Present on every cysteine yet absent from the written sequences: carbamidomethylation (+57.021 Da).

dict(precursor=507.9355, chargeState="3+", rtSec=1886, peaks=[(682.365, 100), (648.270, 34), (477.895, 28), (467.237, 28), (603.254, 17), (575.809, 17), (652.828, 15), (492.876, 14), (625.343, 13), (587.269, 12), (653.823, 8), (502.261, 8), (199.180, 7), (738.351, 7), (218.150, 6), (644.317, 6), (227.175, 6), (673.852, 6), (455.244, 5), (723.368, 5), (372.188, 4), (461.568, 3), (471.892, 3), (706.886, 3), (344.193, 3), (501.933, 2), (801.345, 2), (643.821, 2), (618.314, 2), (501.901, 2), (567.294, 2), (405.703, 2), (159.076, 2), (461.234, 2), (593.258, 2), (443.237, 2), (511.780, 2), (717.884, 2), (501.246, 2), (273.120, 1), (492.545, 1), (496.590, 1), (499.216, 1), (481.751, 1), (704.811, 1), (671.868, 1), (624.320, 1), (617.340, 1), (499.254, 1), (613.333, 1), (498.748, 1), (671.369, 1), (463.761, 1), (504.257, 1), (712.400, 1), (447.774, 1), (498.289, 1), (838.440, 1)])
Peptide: SANVQLVGYEKIGSG
Conf.: confident, 99%
Also possible: none close
Mods: none; Molecular formula: C66H108N18O23; Calculated monoisotopic mass: 1520.7835 Da; Error: +0.8 ppm; Bond coverage: 7 of 14; Specificity: one end was not made by the enzyme
Peak identities: b2 = 159.076, b3 = 273.120, a4 = 344.193, b4 = 372.188, y8^2 = 405.703, y13^3 = 455.244, p-H2O^3 = 501.933, p-NH3^3 = 502.261, y10^2 = 511.780, y11-NH3^2 = 567.294, y11^2 = 575.809, b6 = 613.333, y12^2 = 625.343, y13-NH3^2 = 673.852, y13^2 = 682.365, b7 = 712.400, y14^2 = 717.884

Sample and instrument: Sample species: Salmonella enterica subsp. enterica serovar Typhimurium str. LT2. Sample conditions: strain: LT2; treatment: DSSO cross-linker. The digestion used trypsin. Run on Orbitrap Fusion Lumos, fragmented with CID.